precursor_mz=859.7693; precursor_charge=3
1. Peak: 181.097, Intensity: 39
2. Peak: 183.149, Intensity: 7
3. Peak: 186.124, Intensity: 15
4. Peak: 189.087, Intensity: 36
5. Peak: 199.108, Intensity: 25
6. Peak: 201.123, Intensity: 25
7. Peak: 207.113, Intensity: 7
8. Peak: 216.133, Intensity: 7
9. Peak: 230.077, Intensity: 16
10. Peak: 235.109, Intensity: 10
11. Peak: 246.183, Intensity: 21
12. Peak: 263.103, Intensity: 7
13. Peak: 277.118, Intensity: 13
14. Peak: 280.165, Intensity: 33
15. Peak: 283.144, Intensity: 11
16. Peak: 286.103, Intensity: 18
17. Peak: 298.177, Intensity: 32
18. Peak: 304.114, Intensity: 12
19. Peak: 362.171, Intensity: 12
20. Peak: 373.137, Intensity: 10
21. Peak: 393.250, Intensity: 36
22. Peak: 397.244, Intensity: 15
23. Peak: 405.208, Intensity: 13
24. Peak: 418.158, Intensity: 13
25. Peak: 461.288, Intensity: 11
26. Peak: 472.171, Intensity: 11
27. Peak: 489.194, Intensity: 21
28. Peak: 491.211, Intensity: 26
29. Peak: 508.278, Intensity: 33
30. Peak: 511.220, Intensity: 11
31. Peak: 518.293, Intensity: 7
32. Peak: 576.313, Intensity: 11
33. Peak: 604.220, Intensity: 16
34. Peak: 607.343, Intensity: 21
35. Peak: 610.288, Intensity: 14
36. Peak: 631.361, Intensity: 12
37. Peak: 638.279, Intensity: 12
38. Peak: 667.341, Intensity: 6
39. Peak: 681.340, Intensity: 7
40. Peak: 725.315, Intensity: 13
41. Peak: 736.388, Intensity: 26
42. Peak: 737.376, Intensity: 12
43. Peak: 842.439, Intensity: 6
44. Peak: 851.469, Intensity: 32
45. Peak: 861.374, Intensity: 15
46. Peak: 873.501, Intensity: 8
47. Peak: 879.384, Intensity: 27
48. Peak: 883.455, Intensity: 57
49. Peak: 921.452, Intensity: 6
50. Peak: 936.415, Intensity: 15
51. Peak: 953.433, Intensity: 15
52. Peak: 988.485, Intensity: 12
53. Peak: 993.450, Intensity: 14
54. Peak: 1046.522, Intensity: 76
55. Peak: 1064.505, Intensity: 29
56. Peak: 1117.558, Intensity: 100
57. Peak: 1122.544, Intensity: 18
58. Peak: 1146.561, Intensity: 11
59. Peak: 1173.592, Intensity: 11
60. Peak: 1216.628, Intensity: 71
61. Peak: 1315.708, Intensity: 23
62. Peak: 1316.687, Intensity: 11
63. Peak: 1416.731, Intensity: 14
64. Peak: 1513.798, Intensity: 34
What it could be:
- TSDNADKFGKPTVVAYFEVDFVK (near certain)
PTMs: none | Chemical formula: C119H177N27O37 | Calculated monoisotopic mass: 2576.2799 Da | Intensity explained: 79% | Backbone bonds with an ion: 19 of 22 | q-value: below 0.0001 | Observed mass: 2576.286 Da
What each peak is: y9 1117.558; y8 1046.522; y10 1216.628; y7 883.455; int. PT-H2O 181.097; y3 393.250; b2 189.087; y13 1513.798; y4 508.278; int. PTV-H2O 280.165; int. PTV 298.177; b10 1064.505; b8 879.384; y6 736.388; int. FEVD 491.211; int. TV 201.123; int. PT 199.108; y11 1315.708; y2 246.183; b5 489.194; y5 607.343; b3-H2O 286.103; int. DN 230.077; b6 604.220; int. GK 186.124; int. PTVV 397.244; b9 936.415; b8-H2O 861.374; y12 1416.731; b4 418.158; int. FE 277.118; int. VDF 362.171; b3 304.114; b5-NH3 472.171; int. KFGK 461.288; int. AYFE 511.220; int. AY 235.109; b13++ 681.340; int. AY-CO 207.113; int. DF 263.103; b17++ 921.452

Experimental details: The sample was obtained from Dreissena polymorpha. The proteins had been digested by trypsin. Mass spectrometer used: Q Exactive.